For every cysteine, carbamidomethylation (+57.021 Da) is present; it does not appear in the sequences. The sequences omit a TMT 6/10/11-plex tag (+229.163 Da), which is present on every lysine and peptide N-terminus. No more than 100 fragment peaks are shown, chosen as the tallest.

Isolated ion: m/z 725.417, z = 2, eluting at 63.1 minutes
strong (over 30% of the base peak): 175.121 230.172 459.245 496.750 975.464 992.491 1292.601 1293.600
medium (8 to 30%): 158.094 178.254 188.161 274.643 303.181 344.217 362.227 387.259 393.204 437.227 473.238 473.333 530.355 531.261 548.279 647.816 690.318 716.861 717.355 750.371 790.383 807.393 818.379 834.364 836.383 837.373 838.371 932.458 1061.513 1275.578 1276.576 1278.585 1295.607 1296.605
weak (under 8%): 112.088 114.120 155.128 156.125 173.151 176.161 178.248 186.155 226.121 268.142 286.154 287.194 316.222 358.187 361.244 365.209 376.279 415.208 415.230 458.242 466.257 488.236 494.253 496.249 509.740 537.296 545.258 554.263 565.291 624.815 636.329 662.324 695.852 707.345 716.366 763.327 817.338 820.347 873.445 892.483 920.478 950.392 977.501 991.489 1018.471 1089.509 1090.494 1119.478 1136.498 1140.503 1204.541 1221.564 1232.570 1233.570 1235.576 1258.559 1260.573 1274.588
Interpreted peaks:
ion	m/z
y1 +K	376.279
y2 +P	473.333
y3 +G	530.355
b1 +M(diox)	393.204
b2 +T	494.253
b3 +A	565.291
b4 +A	636.329
b5 +N	750.371
b6 +G	807.393
b7 +L	920.478
b8 +G	977.501
a1	365.209
a2	466.257
a3	537.296
a7	892.483
whole tag	230.172
Peptide: M(diox)TAANGLGPK (40%)

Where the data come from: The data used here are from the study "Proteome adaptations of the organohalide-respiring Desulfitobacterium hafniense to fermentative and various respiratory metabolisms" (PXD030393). The biological material was derived from Desulfitobacterium hafniense DCB-2. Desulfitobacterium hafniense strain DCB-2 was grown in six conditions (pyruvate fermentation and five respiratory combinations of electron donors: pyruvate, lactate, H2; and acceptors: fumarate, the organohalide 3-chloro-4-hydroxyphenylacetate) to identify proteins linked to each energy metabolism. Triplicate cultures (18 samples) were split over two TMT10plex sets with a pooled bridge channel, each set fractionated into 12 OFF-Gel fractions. The sample: strain: DCB-2; material: cells; extract: OFF-Gel peptide fraction; fraction: 12. Protein digestion was performed with trypsin. Setup: Orbitrap Fusion Lumos, HCD.